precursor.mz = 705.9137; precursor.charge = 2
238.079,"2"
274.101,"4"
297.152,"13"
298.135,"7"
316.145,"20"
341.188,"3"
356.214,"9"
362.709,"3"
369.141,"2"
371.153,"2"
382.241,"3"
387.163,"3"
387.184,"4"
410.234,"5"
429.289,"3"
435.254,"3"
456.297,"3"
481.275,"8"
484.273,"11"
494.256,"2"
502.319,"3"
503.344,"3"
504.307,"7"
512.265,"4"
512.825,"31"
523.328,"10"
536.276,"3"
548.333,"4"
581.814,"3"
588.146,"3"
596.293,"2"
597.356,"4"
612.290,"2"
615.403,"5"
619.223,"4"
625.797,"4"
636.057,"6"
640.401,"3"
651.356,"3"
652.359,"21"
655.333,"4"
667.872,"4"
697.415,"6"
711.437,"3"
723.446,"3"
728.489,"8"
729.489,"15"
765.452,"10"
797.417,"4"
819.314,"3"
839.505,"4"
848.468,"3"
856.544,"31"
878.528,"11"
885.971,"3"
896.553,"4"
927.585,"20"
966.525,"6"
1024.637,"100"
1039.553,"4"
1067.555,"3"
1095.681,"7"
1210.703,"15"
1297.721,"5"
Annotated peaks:
- 502.32: y4
- 615.40: y5
- 728.49: y6
- 856.54: y7
- 927.59: y8
- 1024.64: y9
- 512.83: y9^2
- 1095.68: y10
- 548.33: y10^2
- 1210.70: y11
- 1297.72: y12
- 316.15: b3
- 387.18: b4
- 839.51: y7-NH3
- 504.31: y9-NH3^2
- 298.14: b3-H2O
- 274.10: int(SDA)
- 297.15: int(PAQ)
- 356.21: int(IIE)
- 371.15: int(SDAP)
- 410.23: int(PAQI)
- 484.27: int(QIIE)
- 652.36: int(PAQIIE)
Top candidate: ISDAPAQIIEILK, 0.99
Modifications: none
Theoretical neutral mass: 1409.8130 Da
Share of listed intensity explained: 66%
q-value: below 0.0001

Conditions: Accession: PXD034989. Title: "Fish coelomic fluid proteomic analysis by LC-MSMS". Enzymatic digestion was performed using trypsin. Acquisition instrument: timsTOF Pro.